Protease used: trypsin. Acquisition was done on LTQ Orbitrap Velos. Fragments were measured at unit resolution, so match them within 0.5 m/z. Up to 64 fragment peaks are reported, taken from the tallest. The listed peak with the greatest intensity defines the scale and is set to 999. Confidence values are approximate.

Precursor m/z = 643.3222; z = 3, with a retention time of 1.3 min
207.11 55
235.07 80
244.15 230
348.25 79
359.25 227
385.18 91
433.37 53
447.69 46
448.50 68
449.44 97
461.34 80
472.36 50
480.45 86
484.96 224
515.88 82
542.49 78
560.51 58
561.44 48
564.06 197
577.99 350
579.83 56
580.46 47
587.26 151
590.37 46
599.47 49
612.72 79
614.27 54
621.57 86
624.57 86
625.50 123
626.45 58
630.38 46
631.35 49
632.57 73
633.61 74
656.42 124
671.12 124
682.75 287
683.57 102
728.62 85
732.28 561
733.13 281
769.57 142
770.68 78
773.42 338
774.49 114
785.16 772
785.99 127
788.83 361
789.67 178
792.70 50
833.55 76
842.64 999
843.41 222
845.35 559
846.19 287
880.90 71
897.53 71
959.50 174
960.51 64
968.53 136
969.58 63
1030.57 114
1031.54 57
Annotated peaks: 244.15 (y2) | 359.25 (y3) | 472.36 (y4) | 587.26 (y5) | 773.42 (y6) | 959.50 (y7) | 480.45 (y7++) | 1030.57 (y8) | 515.88 (y8++) | 579.83 (y9++) | 599.47 (b5) | 656.42 (b6) | 769.57 (b7) | 897.53 (b8) | 449.44 (b8++) | 968.53 (b9) | 484.96 (b9++) | 577.99 (b10++) | 671.12 (b11++) | 728.62 (b12++) | 785.16 (b13++) | 842.64 (b14++) | 833.55 (b14-H2O++) | 385.18 (b3 or b7++) | 770.68 (b7 isotope) | 774.49 (y6 isotope) | 960.51 (y7 isotope) | 969.58 (b9 isotope) | 1031.54 (y8 isotope)
Peptide call: RVEVDGIQAWWDLDPK via the M+1 peak
Probability: 85%
Close rivals: something unlisted - 15%
Mods: none
Formula: C88H131N23O26
Calculated mass: 1925.9636 Da
Backbone bonds with an ion: 10 of 15
Neutral mass: 1926.945 Da (M+1 peak)